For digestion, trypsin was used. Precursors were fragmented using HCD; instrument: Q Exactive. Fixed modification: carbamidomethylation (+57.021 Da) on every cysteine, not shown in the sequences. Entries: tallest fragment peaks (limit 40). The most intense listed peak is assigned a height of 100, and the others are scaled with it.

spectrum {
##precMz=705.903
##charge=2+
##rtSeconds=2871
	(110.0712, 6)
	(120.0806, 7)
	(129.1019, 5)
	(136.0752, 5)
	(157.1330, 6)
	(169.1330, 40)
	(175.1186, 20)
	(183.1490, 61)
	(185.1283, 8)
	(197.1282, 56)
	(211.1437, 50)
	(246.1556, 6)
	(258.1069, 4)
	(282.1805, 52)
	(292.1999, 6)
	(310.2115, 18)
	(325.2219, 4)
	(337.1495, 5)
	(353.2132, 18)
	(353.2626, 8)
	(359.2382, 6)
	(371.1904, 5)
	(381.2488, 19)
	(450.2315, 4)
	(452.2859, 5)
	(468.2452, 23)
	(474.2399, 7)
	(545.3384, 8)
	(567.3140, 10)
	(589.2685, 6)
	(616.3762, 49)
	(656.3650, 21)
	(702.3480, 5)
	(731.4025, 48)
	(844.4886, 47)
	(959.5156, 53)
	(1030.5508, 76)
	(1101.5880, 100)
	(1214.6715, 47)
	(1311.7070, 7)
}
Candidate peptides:
#1 VPLAADIDASVIAR, 99%
PTMs: none
Chemical formula: C62H107N17O20
Share of listed intensity explained: 91%
Cleavages seen: 12 of 13
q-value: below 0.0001
Neutral mass: 1409.791 Da
Stretches of unproven order: S10-V11
Identified fragments: 157.1330 internal LA-CO | 169.1330 a2 | 175.1186 y1 | 183.1490 internal PL-CO | 185.1283 internal LA | 197.1282 b2 | 211.1437 internal PL | 246.1556 y2 | 258.1069 internal AAD | 282.1805 internal PLA | 292.1999 b3-H2O | 310.2115 b3 | 359.2382 y3 | 371.1904 internal LAAD | 381.2488 b4 | 452.2859 b5 | 468.2452 internal PLAAD | 545.3384 y5 | 567.3140 b6 | 616.3762 y6 | 656.3650 y13++ | 731.4025 y7 | 844.4886 y8 | 959.5156 y9 | 1030.5508 y10 | 1101.5880 y11 | 1214.6715 y12